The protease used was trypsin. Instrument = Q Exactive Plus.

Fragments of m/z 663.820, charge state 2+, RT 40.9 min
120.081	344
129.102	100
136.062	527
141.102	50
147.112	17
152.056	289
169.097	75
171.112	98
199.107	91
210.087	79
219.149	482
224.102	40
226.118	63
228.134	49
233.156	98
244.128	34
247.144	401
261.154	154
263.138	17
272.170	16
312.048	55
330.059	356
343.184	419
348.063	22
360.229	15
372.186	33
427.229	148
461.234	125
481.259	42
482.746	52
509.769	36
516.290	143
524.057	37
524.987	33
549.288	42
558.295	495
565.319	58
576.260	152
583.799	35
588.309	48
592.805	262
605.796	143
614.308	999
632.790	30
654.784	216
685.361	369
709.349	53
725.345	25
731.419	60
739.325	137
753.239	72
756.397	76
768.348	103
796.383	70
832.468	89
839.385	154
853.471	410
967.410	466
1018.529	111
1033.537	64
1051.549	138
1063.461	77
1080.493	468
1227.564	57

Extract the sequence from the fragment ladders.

The precursor sits at m/z 663.820 with charge 2+, so the neutral mass is 1325.625 Da.

y series (read from the C-terminus; start 19.018, water plus a proton):
y1 147.112: +128.094 = K
y2 261.154: +114.042 = N
y4 461.234: +200.080 = a gap that could be A + E
y5 576.260: +115.026 = D
y6 739.325: +163.065 = Y
y8 967.410: +228.085 = a gap that could be M + P, or N + N
y9 1080.493: +113.083 = L/I
y10 1227.564: +147.071 = F
MH+ - last y ion: 99.07 = V

b ladder (N-terminus first), start = proton (1.007):
b2 247.144: +246.137 = a gap that could be F + V
b3 360.229: +113.085 = L/I
b5 588.309: +228.080 = a gap that could be M + P, or N + N

So far the sequence reads VFL<gap 228.080>YD<gap 200.080>NK, with masses in place of the unread parts. I and L are not distinguished.

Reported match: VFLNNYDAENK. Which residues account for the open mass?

NN accounts for the 228.080 gap (calc. 228.086).
AE accounts for the 200.080 gap (calc. 200.080).
Peptide mass: 1325.625 Da (calculated).

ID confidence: 99%
Matched peaks: 120.081 Imm-F, 129.102 y1-H2O, 147.112 y1, 219.149 a2, 244.128 y2-NH3, 247.144 b2, 261.154 y2, 360.229 b3, 372.186 y3-H2O, 461.234 y4, 576.260 y5, 588.309 b5, 739.325 y6, 967.410 y8, 1063.461 y9-NH3, 1080.493 y9, 1227.564 y10